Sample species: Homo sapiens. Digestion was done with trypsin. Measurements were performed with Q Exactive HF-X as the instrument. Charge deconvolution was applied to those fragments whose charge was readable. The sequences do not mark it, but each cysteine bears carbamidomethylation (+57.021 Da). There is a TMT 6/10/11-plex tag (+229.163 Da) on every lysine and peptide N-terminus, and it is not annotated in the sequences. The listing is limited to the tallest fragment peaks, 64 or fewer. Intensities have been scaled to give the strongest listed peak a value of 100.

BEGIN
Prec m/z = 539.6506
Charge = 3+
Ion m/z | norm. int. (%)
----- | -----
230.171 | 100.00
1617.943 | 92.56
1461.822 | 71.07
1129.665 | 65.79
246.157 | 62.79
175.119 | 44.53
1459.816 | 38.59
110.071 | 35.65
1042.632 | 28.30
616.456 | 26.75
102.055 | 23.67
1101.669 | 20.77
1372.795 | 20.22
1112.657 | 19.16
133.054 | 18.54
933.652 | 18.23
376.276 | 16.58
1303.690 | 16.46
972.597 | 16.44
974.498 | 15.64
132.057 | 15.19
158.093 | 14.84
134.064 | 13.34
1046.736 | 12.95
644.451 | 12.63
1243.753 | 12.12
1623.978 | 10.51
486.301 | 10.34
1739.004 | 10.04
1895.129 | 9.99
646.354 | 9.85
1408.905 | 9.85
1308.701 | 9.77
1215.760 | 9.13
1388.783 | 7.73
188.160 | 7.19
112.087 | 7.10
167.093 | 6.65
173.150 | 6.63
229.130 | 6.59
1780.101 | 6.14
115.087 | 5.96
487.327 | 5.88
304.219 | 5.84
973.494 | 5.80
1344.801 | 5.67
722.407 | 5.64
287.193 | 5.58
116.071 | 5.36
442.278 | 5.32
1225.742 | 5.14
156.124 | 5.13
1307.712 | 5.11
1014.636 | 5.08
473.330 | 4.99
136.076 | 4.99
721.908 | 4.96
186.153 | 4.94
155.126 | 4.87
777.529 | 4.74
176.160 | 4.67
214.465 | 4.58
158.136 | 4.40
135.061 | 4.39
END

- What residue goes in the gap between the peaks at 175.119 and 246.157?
  Difference 71.038, in line with alanine (A) (residue mass 71.037).

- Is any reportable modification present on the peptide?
  No.

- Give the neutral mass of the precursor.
  1615.930 Da, the result of (m/z minus 1.00728) times 3.

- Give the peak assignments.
  y1 = 175.119; y2 = 246.157; y6 = 646.354; y9 = 973.494; b1 = 287.193; b2 = 644.451; b5++ = 486.301; b6 = 1042.632; b7 = 1129.665; y1-NH3 = 158.093; y2-NH3 = 229.130; a2 = 616.456; a6 = 1014.636; a7 = 1101.669; Imm-E = 102.055; Imm-R-NH3 = 112.087; tag ion = 230.171

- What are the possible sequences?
  GKPTEASIEAR (confident, 99%)

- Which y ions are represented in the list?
  y1, y2, y6 and y9.

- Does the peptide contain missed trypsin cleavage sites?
  None.